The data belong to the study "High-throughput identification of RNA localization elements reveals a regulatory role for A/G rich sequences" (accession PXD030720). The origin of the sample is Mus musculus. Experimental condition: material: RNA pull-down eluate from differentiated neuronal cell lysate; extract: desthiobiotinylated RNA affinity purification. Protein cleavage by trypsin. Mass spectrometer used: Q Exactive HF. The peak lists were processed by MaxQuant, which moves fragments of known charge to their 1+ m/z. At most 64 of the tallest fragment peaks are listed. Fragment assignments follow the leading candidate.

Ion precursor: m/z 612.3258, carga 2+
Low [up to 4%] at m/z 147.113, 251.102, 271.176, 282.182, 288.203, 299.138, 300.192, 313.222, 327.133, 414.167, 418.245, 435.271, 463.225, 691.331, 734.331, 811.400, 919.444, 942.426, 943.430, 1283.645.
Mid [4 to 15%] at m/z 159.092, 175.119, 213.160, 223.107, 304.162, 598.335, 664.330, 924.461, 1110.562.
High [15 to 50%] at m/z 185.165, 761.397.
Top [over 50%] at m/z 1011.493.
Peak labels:
mz,ion
175.119,y(1)
185.165,a(2)
213.160,b(2)
223.107,int. SY-CO
251.102,int. SY
271.176,y(2)-NH3
282.182,b(3)-H2O
288.203,y(2)
299.138,int. YY-CO
300.192,b(3)
327.133,int. YY
414.167,int. SYY
418.245,y(3)-NH3
435.271,y(3)
598.335,y(4)
761.397,y(5)
924.461,y(6)
1011.493,y(7)
1110.562,y(8)
Proposed sequence: LVSYYYFLR
Chance of being right: 0.99
Other candidates: none
Mods: none
Calculated mass: 1222.6386 Da
Matched intensity: 88%
Backbone bonds with an ion: 8 of 8
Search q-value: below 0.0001
From protein: Heparan sulfate 2-O-sulfotransferase 1 (Hs2st1, Q8R3H7)
Protein positions: 170-178
Taxon: Mus musculus
Precursor neutral mass: 1222.637 Da
Residues whose order the peaks leave open: none